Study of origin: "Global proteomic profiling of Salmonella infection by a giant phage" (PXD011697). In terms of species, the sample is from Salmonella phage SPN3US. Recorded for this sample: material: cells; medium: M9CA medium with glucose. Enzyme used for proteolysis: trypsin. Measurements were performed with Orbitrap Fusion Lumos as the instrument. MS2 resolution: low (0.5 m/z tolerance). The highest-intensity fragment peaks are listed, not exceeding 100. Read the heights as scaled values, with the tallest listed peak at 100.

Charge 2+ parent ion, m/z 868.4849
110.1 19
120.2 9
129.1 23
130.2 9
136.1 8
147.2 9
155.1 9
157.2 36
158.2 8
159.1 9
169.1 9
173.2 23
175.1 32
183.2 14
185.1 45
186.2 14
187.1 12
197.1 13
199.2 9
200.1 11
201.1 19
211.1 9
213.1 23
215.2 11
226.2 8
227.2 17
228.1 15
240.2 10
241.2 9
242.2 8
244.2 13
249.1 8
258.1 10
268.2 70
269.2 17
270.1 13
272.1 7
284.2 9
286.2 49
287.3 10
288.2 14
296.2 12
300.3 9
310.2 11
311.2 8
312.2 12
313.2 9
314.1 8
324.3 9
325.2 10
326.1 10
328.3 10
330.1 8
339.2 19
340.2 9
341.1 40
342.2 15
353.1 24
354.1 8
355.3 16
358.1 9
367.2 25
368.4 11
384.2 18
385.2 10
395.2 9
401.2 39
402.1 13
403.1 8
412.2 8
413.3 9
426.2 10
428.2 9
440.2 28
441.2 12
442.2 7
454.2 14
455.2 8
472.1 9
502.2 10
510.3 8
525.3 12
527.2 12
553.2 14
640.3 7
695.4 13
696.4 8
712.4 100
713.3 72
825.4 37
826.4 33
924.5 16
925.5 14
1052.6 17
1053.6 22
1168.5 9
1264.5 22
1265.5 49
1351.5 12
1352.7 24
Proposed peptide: ALTVSPDQVLPLTPER (prob. 0.99)
Chemical formula: C77H130N20O25 | Share of listed intensity explained: 35% | Measured neutral mass: 1734.955 Da
Interpreted peaks: a2 = 157.2, y1 = 175.1, b2 = 185.1, a3 = 258.1, b3-H2O = 268.2, b3 = 286.2, b4-H2O = 367.2, y3-NH3 = 384.2, b4 = 385.2, y3 = 401.2, y3 isotope = 402.1, b5-H2O = 454.2, b5 = 472.1, y4 = 502.2, y6-NH3 = 695.4, y6 = 712.4, y7 = 825.4, y8 = 924.5, y9 = 1052.6, y11 = 1264.5